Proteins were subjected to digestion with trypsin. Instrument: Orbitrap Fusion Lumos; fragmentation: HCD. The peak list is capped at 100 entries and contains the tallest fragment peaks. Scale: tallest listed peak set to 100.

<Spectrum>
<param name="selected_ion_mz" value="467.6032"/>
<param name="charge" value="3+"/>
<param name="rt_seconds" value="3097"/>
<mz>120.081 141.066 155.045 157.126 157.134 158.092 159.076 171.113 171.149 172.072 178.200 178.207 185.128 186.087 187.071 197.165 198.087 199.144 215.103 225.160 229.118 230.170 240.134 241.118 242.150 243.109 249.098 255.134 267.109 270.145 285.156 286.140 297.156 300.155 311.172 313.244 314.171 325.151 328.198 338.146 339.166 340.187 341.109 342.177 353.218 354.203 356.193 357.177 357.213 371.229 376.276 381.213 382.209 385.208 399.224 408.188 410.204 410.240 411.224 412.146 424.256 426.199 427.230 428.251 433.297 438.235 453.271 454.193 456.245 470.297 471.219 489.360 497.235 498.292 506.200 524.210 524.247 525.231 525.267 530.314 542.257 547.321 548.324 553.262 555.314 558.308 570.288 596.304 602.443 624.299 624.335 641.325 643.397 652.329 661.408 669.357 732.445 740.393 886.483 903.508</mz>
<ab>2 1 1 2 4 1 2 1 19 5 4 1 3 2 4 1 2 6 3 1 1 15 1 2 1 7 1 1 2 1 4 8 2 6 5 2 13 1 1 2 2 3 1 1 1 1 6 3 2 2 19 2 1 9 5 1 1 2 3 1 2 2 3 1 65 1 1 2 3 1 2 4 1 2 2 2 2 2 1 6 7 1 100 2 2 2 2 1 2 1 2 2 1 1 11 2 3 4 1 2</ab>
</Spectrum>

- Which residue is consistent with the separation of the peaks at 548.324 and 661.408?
  The spacing comes out at 113.084. That corresponds to leucine or isoleucine (L/I), residue mass 113.084.

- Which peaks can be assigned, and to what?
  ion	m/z
int. AL-CO	157.134
int. NA-CO	158.092
int. DA-CO	159.076
int. LG	171.113
a2	171.149
int. GN	172.072
int. AL	185.128
int. NA	186.087
int. DA	187.071
b2	199.144
int. VD	215.103
int. ID	229.118
cleaved tag	230.170
int. ALG	242.150
int. GNA	243.109
int. LGN	285.156
int. VDA	286.140
int. DAL	300.155
b3	314.171
int. ALGN	356.193
int. DALG	357.177
a4	357.213
y1	376.276
b4	385.208
int. VDAL	399.224
y2	433.297
a5	470.297
b5	498.292
y3-H2O	530.314
y3	548.324
b6	555.314
y4-H2O	643.397
b7-NH3	652.329
y4	661.408
b7	669.357
y5	732.445
b8	740.393
y7-NH3	886.483
y7	903.508

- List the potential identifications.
  - VVDALGNAIDGK(tmt), probability 99%